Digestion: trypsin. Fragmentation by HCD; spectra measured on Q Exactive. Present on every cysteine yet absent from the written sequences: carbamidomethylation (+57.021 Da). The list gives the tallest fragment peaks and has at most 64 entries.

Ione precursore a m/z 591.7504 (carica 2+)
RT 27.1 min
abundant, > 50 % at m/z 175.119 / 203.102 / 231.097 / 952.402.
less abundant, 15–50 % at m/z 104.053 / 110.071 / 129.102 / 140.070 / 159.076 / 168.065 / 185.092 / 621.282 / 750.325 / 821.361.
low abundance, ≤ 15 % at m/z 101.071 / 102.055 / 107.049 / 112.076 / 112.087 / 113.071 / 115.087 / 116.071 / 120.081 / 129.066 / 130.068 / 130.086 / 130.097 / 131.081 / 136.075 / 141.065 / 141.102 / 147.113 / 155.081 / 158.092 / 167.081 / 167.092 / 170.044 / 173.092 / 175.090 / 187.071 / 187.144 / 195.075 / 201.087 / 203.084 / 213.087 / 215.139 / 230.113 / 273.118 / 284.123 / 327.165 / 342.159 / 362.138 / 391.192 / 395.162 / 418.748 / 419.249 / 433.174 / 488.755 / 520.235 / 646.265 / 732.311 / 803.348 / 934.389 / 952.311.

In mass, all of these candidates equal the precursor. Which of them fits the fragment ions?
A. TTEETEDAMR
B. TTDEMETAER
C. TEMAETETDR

C fits best. Matching the b and y ions to the spectrum gives 2 for A, 2 for B and 10 for C.

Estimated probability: 99%
Fragment ions:
m/z 102.055: immonium E
m/z 104.053: immonium M
m/z 112.087: immonium R-NH3
m/z 158.092: y1-NH3
m/z 173.092: int(AE-CO)
m/z 175.090: int(MA-CO)
m/z 175.119: y1
m/z 201.087: int(AE)
m/z 203.084: int(MA)
m/z 203.102: a2
m/z 213.087: b2-H2O
m/z 231.097: b2
m/z 273.118: y2-NH3
m/z 362.138: b3
m/z 391.192: y3
m/z 433.174: b4
m/z 520.235: y4
m/z 621.282: y5
m/z 732.311: y6-H2O
m/z 750.325: y6
m/z 803.348: y7-H2O
m/z 821.361: y7
m/z 934.389: y8-H2O
m/z 952.402: y8